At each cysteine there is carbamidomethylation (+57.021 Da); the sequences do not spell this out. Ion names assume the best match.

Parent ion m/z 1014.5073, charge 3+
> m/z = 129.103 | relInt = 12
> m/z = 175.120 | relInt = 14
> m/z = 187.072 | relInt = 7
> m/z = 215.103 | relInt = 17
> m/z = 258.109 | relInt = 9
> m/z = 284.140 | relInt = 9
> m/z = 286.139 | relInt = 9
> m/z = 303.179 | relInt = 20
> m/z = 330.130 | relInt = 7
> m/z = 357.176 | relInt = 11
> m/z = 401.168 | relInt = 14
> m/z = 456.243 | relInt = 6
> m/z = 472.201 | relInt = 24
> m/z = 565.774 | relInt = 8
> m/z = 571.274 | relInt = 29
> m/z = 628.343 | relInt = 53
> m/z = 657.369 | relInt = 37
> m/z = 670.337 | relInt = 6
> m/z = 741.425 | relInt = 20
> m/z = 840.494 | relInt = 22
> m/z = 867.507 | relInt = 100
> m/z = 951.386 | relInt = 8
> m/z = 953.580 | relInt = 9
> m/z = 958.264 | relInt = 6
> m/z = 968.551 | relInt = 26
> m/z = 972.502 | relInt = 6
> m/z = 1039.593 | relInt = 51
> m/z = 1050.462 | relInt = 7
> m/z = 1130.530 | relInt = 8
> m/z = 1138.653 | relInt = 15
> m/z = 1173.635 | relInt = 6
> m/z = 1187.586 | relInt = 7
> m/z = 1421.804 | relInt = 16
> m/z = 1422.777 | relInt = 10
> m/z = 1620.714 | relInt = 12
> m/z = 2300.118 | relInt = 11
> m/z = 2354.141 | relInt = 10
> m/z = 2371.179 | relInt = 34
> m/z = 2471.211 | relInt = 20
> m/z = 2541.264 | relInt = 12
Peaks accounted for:
ion	m/z
y1 +R	175.120
y6	657.369
y8 +PL	867.507
y9 +T	968.551
y10 +A	1039.593
y11 +V	1138.653
y13 +PW	1421.804
y18++	972.502
y24	2471.211
b2 +VD	215.103
b6	571.274
b7 +V	670.337
b17	1620.714
y23-H2O	2354.141
internal-DA	187.072
internal-EQ	258.109
internal-PW	284.140
internal-VDA	286.139
internal-DVD	330.130
internal-VDAA	357.176
internal-DVDA	401.168
Rank 1: VDVDAAVANAGDAHGEQPWVATPLPGQTVR (90%)
Theoretical neutral mass: 3040.5003 Da | Matched intensity: 60% | Cleavages seen: 11 of 29 | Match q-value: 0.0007 | Protein match: Metacaspase-3 (MCA3, Q8T8E6) | Protein positions: 55-84 | Protein's organism: Trypanosoma brucei | Precursor neutral mass: 3040.500 Da | Residues the ladder does not order: V1-D2, V3-A6, A8-D12, A13-Q17, P18-W19, P23-L24, P25-V29

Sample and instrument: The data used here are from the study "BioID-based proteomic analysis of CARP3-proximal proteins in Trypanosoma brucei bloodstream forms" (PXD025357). Sampled organism(s): Trypanosoma brucei. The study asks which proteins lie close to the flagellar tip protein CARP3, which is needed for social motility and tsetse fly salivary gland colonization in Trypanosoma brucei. Recorded for this sample: material: cells; time: bloodstream form. Cleavage enzyme: trypsin. Tandem mass spectra were obtained on Q Exactive. Note that fragments of known charge are reported as if singly charged.